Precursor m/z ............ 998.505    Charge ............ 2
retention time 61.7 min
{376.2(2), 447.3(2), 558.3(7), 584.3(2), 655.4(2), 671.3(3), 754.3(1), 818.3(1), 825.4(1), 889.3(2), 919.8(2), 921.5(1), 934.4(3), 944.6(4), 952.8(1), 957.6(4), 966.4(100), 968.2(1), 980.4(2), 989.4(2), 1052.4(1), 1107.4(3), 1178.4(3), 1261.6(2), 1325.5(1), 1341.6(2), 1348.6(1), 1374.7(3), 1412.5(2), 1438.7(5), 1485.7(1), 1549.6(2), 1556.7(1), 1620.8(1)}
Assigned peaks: 376.2 -> y1, 447.3 -> y2, 584.3 -> y3, 655.4 -> y4, 944.6 -> y6, 1107.4 -> y7, 1178.4 -> y8, 1438.7 -> y10, 558.3 -> b4, 671.3 -> b5, 889.3 -> b7, 1341.6 -> b10, 1620.8 -> b13
Best candidate: [TMT6plex]-AAADLM[Oxidation]AYC[Carbamidomethyl]EAHAK[TMT6plex]
Est. probability: 99%
Chemical formula: C80[13C]8H140N20[15N]2O26S2
Calculated mass: 1994.9960 Da
Share of listed intensity explained: 22%
Bond coverage: 9 of 13
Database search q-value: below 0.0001
Neutral mass: 1994.995 Da

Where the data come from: The sample under study is from Mus musculus. Recorded for this sample: strain: C57BL/6J background; material: hippocampus; time: postnatal day 20; extract: total proteome (phospho-enrichment flow-through), high-pH reversed-phase fraction; tmt mix: 5 control and 5 Ndr1/2 double knockout hippocampi; fraction: high-pH fraction 4. Digestion of the proteins employed trypsin. Setup: Orbitrap Eclipse, CID. Low-resolution MS/MS; allow 0.5 m/z on fragment masses.